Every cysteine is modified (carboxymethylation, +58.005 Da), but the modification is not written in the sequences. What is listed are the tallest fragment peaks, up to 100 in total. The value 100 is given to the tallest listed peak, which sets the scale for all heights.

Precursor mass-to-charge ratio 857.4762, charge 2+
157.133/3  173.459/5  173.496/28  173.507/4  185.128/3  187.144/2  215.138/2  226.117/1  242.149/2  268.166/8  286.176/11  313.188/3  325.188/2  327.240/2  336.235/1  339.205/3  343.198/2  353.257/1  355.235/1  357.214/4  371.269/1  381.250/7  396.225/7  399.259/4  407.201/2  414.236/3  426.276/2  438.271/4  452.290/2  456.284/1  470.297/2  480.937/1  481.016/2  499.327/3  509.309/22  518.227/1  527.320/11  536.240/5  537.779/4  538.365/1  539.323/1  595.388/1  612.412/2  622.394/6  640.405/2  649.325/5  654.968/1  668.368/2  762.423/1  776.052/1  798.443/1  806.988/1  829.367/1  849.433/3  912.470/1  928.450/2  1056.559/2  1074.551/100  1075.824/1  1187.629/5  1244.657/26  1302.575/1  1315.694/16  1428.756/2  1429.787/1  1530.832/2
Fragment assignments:
  407.20 y3
  536.24 y4
  649.33 y5
  849.43 y7
  1074.55 y9
  537.78 y9^2
  1187.63 y10
  1244.66 y11
  1315.69 y12
  185.13 b2
  286.18 b3
  399.26 b4
  470.30 b5
  527.32 b6
  640.41 b7
  518.23 y4-H2O
  268.17 b3-H2O
  381.25 b4-H2O
  452.29 b5-H2O
  509.31 b6-H2O
  622.39 b7-H2O
  157.13 a2
  499.33 a6
  612.41 a7
  187.14 IT-CO internal
  215.14 IT internal
  226.12 PQ internal
  242.15 IAG internal
  339.21 IPQ internal
  343.20 TIAG internal
  355.24 IAGI internal
  396.23 GIPQ internal
  539.32 PQSII internal
Call: AITIAGIPQSIIECVK - 0.99
Modifications: only the fixed ones | Formula: C76H132N18O24S | Calculated monoisotopic mass: 1712.9383 Da | Share of listed intensity explained: 76% | Cleavages seen: 10 of 15 | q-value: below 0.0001

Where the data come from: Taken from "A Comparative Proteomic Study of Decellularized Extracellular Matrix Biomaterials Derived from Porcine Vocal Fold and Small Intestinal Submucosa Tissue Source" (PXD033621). The biological source of the sample is Sus scrofa. Sample conditions: material: vocal fold; treatment: native (not decellularized). Protease used: trypsin. The experiment used Orbitrap Fusion as its mass spectrometer.